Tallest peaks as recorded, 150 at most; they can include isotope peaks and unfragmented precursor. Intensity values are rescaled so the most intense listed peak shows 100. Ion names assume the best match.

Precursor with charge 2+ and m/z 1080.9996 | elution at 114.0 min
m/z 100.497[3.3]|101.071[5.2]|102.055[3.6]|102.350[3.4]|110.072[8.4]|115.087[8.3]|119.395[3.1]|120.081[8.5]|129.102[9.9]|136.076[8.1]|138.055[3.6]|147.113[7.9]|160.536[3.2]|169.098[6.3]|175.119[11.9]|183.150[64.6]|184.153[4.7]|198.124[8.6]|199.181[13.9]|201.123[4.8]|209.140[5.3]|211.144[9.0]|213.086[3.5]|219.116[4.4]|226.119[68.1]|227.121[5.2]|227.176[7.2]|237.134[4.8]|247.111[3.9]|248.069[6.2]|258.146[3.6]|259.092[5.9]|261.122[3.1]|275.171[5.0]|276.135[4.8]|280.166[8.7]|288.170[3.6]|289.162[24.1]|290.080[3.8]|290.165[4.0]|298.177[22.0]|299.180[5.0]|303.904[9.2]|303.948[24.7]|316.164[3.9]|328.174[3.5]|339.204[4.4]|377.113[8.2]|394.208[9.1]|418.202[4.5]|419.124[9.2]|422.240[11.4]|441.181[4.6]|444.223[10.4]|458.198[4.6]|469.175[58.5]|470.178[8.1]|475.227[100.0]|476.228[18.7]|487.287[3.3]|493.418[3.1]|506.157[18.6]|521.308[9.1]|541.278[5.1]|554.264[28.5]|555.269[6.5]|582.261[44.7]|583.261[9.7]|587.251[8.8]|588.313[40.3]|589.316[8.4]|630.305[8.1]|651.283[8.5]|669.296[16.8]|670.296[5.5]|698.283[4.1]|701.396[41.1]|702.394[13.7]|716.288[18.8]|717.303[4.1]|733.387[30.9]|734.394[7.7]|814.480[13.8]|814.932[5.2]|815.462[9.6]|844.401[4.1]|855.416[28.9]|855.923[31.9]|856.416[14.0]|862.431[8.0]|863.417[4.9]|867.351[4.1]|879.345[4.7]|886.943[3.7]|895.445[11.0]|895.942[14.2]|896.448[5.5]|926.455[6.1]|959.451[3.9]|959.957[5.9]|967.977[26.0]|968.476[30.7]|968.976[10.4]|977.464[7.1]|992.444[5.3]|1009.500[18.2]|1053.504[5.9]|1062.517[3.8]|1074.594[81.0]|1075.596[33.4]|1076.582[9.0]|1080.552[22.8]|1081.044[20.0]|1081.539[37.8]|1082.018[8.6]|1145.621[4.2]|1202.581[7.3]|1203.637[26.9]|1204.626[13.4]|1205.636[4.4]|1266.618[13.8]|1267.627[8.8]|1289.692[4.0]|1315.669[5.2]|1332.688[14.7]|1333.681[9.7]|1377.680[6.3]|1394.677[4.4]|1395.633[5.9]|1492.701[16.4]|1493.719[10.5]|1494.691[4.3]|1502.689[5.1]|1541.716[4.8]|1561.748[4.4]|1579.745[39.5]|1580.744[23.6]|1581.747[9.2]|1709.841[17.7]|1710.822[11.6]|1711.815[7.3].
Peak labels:
175.12,y1
289.16,y2
418.20,y3
475.23,y4
588.31,y5
701.40,y6
814.48,y7
1074.59,y9
1203.64,y10
1332.69,y11
1492.70,y12
1579.75,y13
895.45,y15++
1009.50,y17++
469.18,b4
582.26,b5
669.30,b6
458.20,y4-NH3
1561.75,y13-H2O
651.28,b6-H2O
441.18,a4
554.26,a5
183.15,internal-PI-CO
199.18,internal-LL-CO
201.12,internal-IS
211.14,internal-PI
213.09,internal-DP
227.18,internal-LL
248.07,internal-SC(+57.02)
259.09,internal-EE
261.12,internal-PY
280.17,internal-PIS-H2O
290.08,internal-C(+57.02)E
298.18,internal-PIS
377.11,internal-SC(+57.02)E
419.12,internal-C(+57.02)EE
506.16,internal-SC(+57.02)EE
587.25,internal-PISC(+57.02)E
102.06,E immonium
136.08,Y immonium
184.15,internal-PI-CO isotope
290.17,y2 isotope
299.18,internal-PIS isotope
470.18,b4 isotope
476.23,y4 isotope
555.27,a5 isotope
583.26,b5 isotope
589.32,y5 isotope
670.30,b6 isotope
702.39,y6 isotope
895.94,y15++ isotope
896.45,y15++ 2nd isotope
1075.60,y9 isotope
1333.68,y11 isotope
1580.74,y13 isotope
1581.75,y13 2nd isotope
Best hit: C(+39.99)IDPISC(+57.02)EEPYLLIGENR
Confidence: 0.85
Source protein: Fibulin-5 (Fbln5, Q9WVH9); Residues: 314-331; Protein's organism: Mus musculus; Measured neutral mass: 2159.985 Da; Residues the ladder does not order: I2-D3, P10-Y11

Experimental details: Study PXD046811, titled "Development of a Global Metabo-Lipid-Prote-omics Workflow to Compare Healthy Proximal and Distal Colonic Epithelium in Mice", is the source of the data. Biological source: Mus musculus. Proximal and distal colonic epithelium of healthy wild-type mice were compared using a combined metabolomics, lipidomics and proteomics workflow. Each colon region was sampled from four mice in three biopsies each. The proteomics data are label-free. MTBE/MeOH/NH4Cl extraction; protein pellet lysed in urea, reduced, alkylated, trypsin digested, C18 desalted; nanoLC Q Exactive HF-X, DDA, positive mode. Digestion: trypsin. MS/MS on Q Exactive HF-X, fragmentation by HCD.